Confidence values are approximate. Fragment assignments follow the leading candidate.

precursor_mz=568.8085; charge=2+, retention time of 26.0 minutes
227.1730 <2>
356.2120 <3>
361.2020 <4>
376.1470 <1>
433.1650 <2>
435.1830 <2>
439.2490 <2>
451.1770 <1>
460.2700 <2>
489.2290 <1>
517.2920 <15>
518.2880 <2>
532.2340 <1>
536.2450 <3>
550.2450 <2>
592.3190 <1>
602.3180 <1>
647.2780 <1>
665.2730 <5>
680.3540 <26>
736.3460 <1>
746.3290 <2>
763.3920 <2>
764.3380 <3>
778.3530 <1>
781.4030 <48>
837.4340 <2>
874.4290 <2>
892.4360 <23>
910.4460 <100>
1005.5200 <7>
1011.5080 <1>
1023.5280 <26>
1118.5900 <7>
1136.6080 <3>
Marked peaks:
m/z 227.1730: b2
m/z 356.2120: b3
m/z 361.2020: y3
m/z 435.1830: internal YGVD
m/z 439.2490: b4-H2O
m/z 451.1770: internal ETYG
m/z 460.2700: y4
m/z 517.2920: y5
m/z 602.3180: b5-H2O
m/z 680.3540: y6
m/z 763.3920: y7-H2O
m/z 781.4030: y7
m/z 892.4360: y8-H2O
m/z 910.4460: y8
m/z 1005.5200: y9-H2O
m/z 1023.5280: y9
m/z 1136.6080: p
Assignment: LLETYGVDVK
Confidence: firm, 99%
Modified residues: none
Elemental formula: C52H85N11O17
Monoisotopic mass: 1135.6125 Da
Precursor error: -8.8 ppm
Matched intensity: 87%
Cleavages seen: 7 of 9
Taxon: Periconia digitata
Neutral mass: 1135.602 Da
Order taken from the database: D8-K10

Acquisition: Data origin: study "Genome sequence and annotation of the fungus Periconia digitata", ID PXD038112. Organism(s): Periconia digitata. Conditions of this sample: strain: Y3 (CNCM I-4278); material: mycelium. Enzyme used for proteolysis: trypsin. Measurements were performed with timsTOF Pro as the instrument.